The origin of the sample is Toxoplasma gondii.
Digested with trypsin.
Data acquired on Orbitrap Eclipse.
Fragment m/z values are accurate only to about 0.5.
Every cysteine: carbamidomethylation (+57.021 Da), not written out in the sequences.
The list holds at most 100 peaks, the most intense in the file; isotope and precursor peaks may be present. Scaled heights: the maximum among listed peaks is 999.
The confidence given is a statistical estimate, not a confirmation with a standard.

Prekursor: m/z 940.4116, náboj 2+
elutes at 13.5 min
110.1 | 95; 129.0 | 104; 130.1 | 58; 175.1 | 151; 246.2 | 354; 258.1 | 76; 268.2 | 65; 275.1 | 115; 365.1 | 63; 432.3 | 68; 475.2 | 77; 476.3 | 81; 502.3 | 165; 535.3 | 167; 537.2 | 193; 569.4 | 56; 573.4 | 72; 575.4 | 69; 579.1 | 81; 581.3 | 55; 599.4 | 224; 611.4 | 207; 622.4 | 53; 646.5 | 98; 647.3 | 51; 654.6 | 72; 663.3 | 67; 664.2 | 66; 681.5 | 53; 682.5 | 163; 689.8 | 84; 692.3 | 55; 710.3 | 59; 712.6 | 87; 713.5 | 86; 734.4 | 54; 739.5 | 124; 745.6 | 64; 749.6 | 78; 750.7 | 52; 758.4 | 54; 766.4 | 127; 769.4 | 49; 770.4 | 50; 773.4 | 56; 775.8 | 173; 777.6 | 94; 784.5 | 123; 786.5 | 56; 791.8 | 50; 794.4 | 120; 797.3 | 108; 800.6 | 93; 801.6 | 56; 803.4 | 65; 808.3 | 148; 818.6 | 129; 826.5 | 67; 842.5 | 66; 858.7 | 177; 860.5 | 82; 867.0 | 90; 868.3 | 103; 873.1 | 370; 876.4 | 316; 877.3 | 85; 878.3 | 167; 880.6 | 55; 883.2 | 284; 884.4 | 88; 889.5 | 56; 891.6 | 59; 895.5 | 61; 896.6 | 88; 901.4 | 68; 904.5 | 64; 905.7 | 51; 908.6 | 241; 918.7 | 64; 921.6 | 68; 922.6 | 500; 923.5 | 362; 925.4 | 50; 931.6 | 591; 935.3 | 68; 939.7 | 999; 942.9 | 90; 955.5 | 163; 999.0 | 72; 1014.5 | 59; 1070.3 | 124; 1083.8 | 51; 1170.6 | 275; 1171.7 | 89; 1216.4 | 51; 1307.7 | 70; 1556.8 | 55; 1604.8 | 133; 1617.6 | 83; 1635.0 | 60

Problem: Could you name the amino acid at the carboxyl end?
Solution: Arginine (R)

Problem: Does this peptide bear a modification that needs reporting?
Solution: No, nothing to report.

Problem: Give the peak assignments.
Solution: [(175.1, "y1"), (246.2, "y2"), (432.3, "y4"), (569.4, "y5"), (682.5, "y6"), (739.5, "y7"), (955.5, "y9"), (1170.6, "y11"), (1307.7, "y12"), (654.6, "y12(2+)"), (818.6, "y16(2+)"), (502.3, "b5"), (573.4, "b6"), (710.3, "b7"), (797.3, "b8"), (925.4, "b9"), (692.3, "b7-H2O"), (769.4, "a8"), (931.6, "parent-H2O(2+)"), (110.1, "imm. H"), (1171.7, "y11 13C")]

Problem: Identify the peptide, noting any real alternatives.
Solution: EDAGEAHSQSEGLHADAR (firm)

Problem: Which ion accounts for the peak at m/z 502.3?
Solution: What appears at m/z 502.3 is b5, namely the first 5 residues (EDAGE), charge 1+.

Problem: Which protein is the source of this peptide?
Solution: Myosin J (TGME49_257470, A0A125YHI7), residues 595 to 612.

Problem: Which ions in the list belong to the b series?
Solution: b5, b6, b7, b8 and b9.

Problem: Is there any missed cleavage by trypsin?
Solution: Missed cleavages: none.